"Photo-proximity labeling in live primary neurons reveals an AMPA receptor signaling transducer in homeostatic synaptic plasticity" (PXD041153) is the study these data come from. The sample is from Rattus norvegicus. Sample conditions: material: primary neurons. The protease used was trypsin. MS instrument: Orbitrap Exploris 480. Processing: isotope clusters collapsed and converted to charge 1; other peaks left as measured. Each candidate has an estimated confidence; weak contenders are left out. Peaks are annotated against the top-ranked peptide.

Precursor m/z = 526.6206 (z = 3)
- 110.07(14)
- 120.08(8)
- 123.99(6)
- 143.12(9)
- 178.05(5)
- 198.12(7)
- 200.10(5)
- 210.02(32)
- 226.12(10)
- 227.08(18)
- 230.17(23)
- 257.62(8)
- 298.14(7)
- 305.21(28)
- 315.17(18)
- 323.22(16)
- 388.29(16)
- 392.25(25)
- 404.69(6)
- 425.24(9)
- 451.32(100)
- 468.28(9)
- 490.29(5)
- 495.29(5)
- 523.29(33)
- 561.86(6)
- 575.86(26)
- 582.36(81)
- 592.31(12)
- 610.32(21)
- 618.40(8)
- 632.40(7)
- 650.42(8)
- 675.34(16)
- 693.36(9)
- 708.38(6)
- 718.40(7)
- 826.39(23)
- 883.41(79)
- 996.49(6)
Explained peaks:
- y1, 451.32
- y2, 582.36
- b1, 392.25
- b2, 523.29
- b3, 610.32
- b5, 826.39
- b6, 883.41
- b7, 996.49
- b3-H2O, 592.31
- b4-H2O, 693.36
- a2, 495.29
- intact tag, 305.21
Best hit: (tmtpro)-SMSTDGLMK(tmtpro)
Probability: 99%
PTMs: a TMTpro tag on the N-terminus and a TMTpro tag on K9 | Monoisotopic mass: 1576.8450 Da | Matched intensity: 57% | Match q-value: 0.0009